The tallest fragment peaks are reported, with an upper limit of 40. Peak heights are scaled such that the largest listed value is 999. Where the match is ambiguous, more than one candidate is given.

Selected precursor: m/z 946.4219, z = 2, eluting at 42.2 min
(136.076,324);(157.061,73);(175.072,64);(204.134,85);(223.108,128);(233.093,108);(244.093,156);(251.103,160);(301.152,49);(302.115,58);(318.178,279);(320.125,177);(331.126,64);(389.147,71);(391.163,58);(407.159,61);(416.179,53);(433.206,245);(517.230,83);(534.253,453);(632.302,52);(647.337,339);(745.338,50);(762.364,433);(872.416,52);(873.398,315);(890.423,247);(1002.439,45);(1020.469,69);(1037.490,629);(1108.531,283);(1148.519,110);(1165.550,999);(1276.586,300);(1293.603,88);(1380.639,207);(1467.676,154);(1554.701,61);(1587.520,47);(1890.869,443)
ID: YSSSSSQGAFQDLTDNGK
Conf.: 99%
Mods: none
Mass error: +3.2 ppm
Matched intensity: 91%
Bonds covered: 15 of 17
Observed mass: 1890.829 Da
Order taken from the database: Y1-S2, G17-K18
Interpreted peaks: 1165.55: y11 | 1037.49: y9 | 534.25: y5 | 762.36: y7 | 647.34: y6 | 136.08: Y immonium | 873.40: y8-NH3 | 1276.59: y12-NH3 | 1108.53: y10 | 318.18: y3 | 890.42: y8 | 433.21: y4 | 1380.64: y13 | 320.13: b3-H2O | 251.10: b2 | 244.09: int QD | 1467.68: y14 | 223.11: a2 | 1148.52: y11-NH3 | 233.09: b2-H2O | 1293.60: y12 | 204.13: y2 | 517.23: y5-NH3 | 157.06: int SS-H2O | 1020.47: y9-NH3 | 331.13: int TDN | 175.07: int SS | 1554.70: y15 | 407.16: b4-H2O | 391.16: int FQD | 416.18: y4-NH3 | 872.42: y8-H2O | 745.34: y7-NH3 | 301.15: y3-NH3

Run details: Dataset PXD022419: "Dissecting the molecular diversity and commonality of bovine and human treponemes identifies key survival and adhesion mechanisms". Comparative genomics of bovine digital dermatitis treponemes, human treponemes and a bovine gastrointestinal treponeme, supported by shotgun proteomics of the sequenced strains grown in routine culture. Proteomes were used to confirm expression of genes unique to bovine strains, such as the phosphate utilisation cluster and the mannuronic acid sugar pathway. Recorded for this sample: organism: Treponema phagedenis; material: cell pellet. The digest was prepared with trypsin. Source instrument: Q Exactive.